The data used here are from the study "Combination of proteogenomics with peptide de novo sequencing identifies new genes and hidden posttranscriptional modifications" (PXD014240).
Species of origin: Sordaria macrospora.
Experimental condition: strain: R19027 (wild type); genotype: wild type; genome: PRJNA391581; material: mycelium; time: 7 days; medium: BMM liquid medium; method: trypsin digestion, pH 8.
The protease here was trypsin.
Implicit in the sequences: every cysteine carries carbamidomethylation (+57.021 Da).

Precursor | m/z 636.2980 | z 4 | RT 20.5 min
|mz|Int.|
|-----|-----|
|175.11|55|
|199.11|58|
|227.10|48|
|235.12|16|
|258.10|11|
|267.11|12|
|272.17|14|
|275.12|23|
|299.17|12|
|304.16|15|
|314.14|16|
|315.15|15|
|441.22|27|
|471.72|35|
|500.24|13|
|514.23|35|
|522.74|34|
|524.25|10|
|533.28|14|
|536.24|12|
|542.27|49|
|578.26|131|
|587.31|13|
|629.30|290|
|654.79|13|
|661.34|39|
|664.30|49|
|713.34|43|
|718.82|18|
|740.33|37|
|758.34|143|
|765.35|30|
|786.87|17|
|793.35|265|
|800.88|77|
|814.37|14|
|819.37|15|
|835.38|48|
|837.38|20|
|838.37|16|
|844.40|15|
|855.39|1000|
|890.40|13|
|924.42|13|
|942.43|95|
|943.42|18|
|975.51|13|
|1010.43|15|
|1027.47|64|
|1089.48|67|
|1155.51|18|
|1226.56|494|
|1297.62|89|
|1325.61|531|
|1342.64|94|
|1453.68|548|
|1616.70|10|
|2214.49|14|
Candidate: RDTYQEPHQAVQFSPESTHER (secure)
Mods: none | Chemical formula: C108H160N34O38 | Precursor error: -0.2 ppm | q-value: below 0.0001 | Order taken from the database: R1-Y4, E20-R21
Peak assignments: 199.11 [int. EP-CO]; 227.10 [int. EP]; 267.11 [int. HE]; 299.17 [int. QAV]; 304.16 [y2+]; 314.14 [int. SPE]; 315.15 [y5++]; 441.22 [y3+]; 471.72 [y8++]; 514.23 [b8++]; 524.25 [y4-H2O+]; 533.28 [int. PHQAV]; 536.24 [b4+]; 542.27 [y4+]; 578.26 [b9++]; 629.30 [y5+]; 654.79 [b11-NH3++]; 661.34 [int. PHQAVQ]; 664.30 [b5+]; 718.82 [b12-NH3++]; 740.33 [y6-H2O+]; 758.34 [y6+]; 765.35 [a6+]; 793.35 [b6+]; 800.88 [b13++]; 835.38 [b14-H2O++]; 837.38 [y7-H2O+]; 838.37 [y7-NH3+]; 844.40 [b14++]; 855.39 [y7+]; 890.40 [b7+]; 924.42 [y8-H2O+]; 942.43 [y8+]; 1010.43 [b8-NH3+]; 1027.47 [b8+]; 1155.51 [b9+]; 1226.56 [b10+]; 1297.62 [a11+]; 1325.61 [b11+]; 1453.68 [b12+]